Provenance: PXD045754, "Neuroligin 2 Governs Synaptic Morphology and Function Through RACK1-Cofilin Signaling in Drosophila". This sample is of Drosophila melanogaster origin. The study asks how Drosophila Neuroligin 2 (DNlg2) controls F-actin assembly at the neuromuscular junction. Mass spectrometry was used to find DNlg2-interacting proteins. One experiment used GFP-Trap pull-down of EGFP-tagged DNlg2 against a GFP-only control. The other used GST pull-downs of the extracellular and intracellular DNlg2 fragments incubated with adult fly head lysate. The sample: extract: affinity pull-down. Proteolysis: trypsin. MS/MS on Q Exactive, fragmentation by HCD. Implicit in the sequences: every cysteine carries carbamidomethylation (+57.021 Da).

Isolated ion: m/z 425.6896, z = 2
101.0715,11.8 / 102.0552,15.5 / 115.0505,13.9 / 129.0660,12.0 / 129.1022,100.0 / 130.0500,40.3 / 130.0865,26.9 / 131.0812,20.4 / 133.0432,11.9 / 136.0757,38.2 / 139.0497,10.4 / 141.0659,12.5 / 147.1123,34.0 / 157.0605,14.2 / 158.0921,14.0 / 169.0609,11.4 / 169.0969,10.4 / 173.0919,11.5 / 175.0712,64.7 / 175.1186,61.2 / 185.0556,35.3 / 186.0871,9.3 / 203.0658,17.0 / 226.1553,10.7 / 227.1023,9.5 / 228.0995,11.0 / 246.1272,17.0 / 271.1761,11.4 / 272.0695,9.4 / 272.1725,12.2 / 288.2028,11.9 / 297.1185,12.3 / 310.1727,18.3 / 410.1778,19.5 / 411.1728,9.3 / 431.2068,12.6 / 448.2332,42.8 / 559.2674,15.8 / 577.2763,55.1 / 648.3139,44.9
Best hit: DSAECLR, probability 0.99
PTMs: only the fixed ones
Monoisotopic mass: 849.3651 Da
Matched intensity: 45%
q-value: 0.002
Protein's organism: Drosophila melanogaster
Neutral mass: 849.365 Da
Order not shown by the fragments: D1-S2
Marked peaks: a2 (175.07), y1 (175.12), y4 (577.28), y5 (648.31), y3 (448.23), b2-H2O (185.06), b2 (203.07), y4-H2O (559.27), imm. E (102.06), y1-NH3 (158.09), y3-NH3 (431.21), imm. C(cam) (133.04), y2 (288.20), y2-NH3 (271.18)